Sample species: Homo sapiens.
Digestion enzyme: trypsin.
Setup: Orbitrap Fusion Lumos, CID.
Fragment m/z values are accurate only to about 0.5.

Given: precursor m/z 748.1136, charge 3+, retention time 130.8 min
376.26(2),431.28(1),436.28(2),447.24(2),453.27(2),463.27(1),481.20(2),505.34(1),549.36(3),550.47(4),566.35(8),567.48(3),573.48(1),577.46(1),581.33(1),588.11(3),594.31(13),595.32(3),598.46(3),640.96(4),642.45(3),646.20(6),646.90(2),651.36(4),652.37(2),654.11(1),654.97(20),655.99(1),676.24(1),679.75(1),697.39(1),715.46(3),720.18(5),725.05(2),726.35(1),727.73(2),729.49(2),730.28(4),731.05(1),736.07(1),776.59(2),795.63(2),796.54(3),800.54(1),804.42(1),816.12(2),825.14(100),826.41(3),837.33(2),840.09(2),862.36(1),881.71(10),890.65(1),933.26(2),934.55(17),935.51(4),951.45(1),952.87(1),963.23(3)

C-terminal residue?
K = lysine.

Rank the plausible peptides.
FGLYLPLFK[TMT6plex]PSVSTSK[TMT6plex]
Assignment confidence: 0.99

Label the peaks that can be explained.
825.14 y11++, 654.97 b9++, 934.55 y7, 594.31 b5, 881.71 y12++ or b14-H2O++, 566.35 a5, 720.18 y9++, 935.51 y7 13C, 651.36 y4, 796.54 b12++, 595.32 b5 13C, 963.23 y13++, 481.20 b4, 376.26 y1, 652.37 y4 13C